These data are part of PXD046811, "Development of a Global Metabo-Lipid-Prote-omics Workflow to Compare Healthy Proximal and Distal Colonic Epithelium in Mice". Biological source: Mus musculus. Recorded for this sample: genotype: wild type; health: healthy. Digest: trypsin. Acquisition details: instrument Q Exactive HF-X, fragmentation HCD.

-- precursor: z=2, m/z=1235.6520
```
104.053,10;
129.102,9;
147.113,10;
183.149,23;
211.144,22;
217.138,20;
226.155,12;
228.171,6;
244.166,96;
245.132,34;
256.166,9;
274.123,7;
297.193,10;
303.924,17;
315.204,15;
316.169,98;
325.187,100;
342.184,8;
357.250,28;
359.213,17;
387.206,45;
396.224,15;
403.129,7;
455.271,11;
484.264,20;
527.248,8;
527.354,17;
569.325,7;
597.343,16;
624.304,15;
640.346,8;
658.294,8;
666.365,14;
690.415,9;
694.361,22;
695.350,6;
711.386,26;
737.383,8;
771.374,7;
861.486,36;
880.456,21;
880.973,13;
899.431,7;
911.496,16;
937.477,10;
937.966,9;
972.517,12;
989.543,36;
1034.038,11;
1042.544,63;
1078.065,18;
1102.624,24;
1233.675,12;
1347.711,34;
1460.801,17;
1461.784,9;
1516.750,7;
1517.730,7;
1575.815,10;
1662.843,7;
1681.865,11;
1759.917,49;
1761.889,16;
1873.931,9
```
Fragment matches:
immonium M: 104.053
y1-H2O: 129.102
y1: 147.113
PI-CO internal: 183.149
PI internal: 211.144
a2: 217.138
y2-H2O: 226.155
y2: 244.166
b2: 245.132
LAA internal: 256.166
b3: 316.169
PIN internal: 325.187
y3: 357.250
a4: 359.213
b4: 387.206
APIN internal: 396.224
b5: 484.264
PSDIN internal: 527.248
y5: 527.354
b6: 597.343
y6: 690.415
b7-NH3: 694.361
b7: 711.386
y8: 861.486
y16²⁺: 880.456
y17²⁺: 937.477
y9-NH3: 972.517
y9: 989.543
y19-NH3²⁺: 1034.038
y19²⁺: 1042.544
y20²⁺: 1078.065
y10: 1102.624
y11: 1233.675
y12: 1347.711
y13: 1460.801
y14: 1575.815
y15: 1662.843
y16: 1759.917
y17: 1873.931
Likeliest peptide: MLAAPINPSDINMIQGNYGLLPK, 99%
Modifications: none
Calculated monoisotopic mass: 2469.2760 Da
Precursor error: +5.4 ppm
Explained intensity: 81%
Cleavages seen: 19 of 22
Organism: Mus musculus